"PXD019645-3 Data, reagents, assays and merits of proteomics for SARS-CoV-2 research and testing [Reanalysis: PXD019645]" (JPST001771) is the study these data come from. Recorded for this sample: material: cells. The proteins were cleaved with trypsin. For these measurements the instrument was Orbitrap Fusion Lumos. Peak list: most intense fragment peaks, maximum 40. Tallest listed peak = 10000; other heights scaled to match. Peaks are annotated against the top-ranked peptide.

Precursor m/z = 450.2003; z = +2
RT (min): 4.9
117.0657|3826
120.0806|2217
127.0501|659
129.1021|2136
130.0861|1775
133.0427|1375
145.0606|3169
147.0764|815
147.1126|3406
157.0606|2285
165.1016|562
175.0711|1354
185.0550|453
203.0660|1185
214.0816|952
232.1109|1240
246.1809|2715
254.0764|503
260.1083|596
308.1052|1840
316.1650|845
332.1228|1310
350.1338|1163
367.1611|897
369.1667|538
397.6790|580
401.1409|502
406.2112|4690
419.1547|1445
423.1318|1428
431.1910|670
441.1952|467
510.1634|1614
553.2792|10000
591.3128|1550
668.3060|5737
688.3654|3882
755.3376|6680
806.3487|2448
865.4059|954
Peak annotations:
m/z 147.11: y1 +K
m/z 246.18: y2 +V
m/z 406.21: y3 +C[Carbamidomethyl]
m/z 553.28: y4 +F
m/z 668.31: y5 +D
m/z 755.34: y6 +S
m/z 145.06: b2 +GS
m/z 129.10: y1-H2O
m/z 130.09: y1-NH3
m/z 369.17: y6-H2O^2
m/z 127.05: b2-H2O
m/z 214.08: b3-H2O
m/z 117.07: a2
m/z 441.20: parent-H2O^2
m/z 147.08: int SS-CO
m/z 157.06: int SS-H2O
m/z 175.07: int SS
m/z 185.06: int SD-H2O
m/z 203.07: int SD
m/z 232.11: int C[Carbamidomethyl]V-CO
m/z 260.11: int C[Carbamidomethyl]V
m/z 308.11: int FC[Carbamidomethyl]
m/z 332.12: int SDF-H2O
m/z 350.13: int SDF
m/z 423.13: int DFC[Carbamidomethyl]
m/z 510.16: int SDFC[Carbamidomethyl]
m/z 120.08: immonium F
m/z 133.04: immonium C(cam)
Call: GSSDFC[Carbamidomethyl]VK
Assignment confidence: high
Molecular formula: C37H58N10O14S
Calculated mass: 898.3855 Da
Error: +0.6 ppm
Share of listed intensity explained: 82%
Bond coverage: 6 of 7